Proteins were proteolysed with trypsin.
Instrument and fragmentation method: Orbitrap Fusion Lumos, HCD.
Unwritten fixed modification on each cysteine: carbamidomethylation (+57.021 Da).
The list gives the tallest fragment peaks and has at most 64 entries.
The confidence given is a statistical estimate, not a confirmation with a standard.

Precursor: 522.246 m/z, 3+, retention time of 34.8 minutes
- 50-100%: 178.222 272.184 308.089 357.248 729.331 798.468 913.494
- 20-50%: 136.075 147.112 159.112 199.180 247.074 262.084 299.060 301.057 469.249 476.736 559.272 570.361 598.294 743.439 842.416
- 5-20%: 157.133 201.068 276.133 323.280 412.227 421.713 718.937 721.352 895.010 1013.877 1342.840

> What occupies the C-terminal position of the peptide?
K = lysine.

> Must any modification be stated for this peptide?
Yes. Modification entry: oxidation on M1.

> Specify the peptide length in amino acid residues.
The peptide has 13 residues.

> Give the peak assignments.
y(1) (147.11), y(3) (412.23), y(4) (469.25), y(5) (598.29), y(6) (729.33), y(7) (842.42), y(7)²⁺ (421.71), y(9)²⁺ (559.27), b(2) (262.08), y(8)-H2O²⁺ (476.74)

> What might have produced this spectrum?
M[+15.9949]NSVFQIMEGHQK
Chance of being right: 0.99

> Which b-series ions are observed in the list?
b2.

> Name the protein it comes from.
Rmt2 (rmt2, Q2YHI2), residues 249 to 261; the same sequence is also encoded elsewhere (other genes: 1).

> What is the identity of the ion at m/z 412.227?
The identity of the m/z 412.227 peak is y(3): the last 3 residues (HQK), charge 1+.